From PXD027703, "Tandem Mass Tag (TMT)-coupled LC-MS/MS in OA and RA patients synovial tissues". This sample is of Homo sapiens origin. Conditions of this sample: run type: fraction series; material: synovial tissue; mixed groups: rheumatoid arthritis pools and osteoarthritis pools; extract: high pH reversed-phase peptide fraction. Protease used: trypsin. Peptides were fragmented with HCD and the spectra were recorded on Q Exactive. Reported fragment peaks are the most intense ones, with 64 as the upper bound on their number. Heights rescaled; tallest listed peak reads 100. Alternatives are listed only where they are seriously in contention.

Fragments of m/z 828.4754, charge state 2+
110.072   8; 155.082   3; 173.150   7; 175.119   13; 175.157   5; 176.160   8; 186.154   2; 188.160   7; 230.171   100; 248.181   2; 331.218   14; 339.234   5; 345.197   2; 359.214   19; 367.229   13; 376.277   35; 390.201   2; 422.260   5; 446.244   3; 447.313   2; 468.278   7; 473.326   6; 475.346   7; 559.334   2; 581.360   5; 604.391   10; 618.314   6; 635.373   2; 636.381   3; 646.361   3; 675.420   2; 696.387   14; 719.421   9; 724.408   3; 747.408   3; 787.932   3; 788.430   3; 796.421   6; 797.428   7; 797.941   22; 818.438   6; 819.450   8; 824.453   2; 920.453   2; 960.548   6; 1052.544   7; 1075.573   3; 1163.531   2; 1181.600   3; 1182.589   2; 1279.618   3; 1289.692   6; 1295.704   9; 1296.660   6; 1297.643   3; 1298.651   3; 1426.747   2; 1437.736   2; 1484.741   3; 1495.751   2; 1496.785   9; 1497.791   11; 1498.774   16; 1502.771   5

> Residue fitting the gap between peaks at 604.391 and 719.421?
The difference is 115.030, which corresponds to aspartate (D), residue mass 115.027.

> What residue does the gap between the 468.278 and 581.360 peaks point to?
The residue matching the gap of 113.082 is leucine or isoleucine (L/I), residue mass 113.084.

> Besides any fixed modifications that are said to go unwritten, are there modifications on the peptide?
Reportable modification: yes; a TMT 6/10/11-plex tag on the N-terminus, deamidation on N4 and a TMT 6/10/11-plex tag on K10.

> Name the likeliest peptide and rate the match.
(tmt)-HTLN(deam)QIDEVK(tmt), 99%

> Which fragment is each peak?
immonium H 110.072
tag ion 230.171
a1 339.234
b1 367.229
y1 376.277
b2 468.278
y2 475.346
b3 581.360
y3 604.391
b4 696.387
y4 719.421
b5 824.453
y6 960.548
b7 1052.544
y7 1075.573
b8 1181.600
y9 1289.692

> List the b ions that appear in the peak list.
b1, b2, b3, b4, b5, b7 and b8.

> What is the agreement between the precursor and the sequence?
The theoretical value, m/z 828.4721, yields a relative error of +4.0 ppm.

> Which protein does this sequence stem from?
Alpha-2-HS-glycoprotein (AHSG, P02765), residues 58 to 67.

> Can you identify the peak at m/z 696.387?
m/z 696.387 corresponds to b4, i.e. the first 4 residues (HTLN), charge 1+.